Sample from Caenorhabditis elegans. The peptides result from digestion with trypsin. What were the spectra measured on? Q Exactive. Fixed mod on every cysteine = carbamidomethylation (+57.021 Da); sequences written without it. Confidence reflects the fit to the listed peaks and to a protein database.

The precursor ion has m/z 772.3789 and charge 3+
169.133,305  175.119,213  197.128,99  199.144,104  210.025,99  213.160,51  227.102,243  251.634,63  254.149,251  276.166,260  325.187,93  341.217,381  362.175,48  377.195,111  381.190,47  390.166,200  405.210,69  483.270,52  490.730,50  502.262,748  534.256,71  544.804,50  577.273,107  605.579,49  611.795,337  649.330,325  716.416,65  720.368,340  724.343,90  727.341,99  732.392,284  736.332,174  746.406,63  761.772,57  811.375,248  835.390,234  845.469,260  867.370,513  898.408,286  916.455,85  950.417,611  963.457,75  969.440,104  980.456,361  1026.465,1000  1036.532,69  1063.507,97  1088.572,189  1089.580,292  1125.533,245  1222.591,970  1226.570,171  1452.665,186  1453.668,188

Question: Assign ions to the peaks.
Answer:
internal PV-CO	169.133
y1	175.119
internal PV	197.128
internal PVG	254.149
internal PVGA	325.187
y3	377.195
y5	577.273
y12++	611.795
y6	724.343
b6	736.332
y7	811.375
b7	867.370
y8	898.408
b8-CH4SO	916.455
y9	969.440
b8	980.456
y10	1026.465
y11	1125.533
y12	1222.591

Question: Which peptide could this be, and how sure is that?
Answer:
* LAM[+15.9949]QEFMILPVGASSFAEAMR (0.95)

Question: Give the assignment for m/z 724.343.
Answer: Peak m/z 724.343 -> y6: the last 6 residues (FAEAMR), charge 1+.

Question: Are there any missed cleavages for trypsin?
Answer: It has none.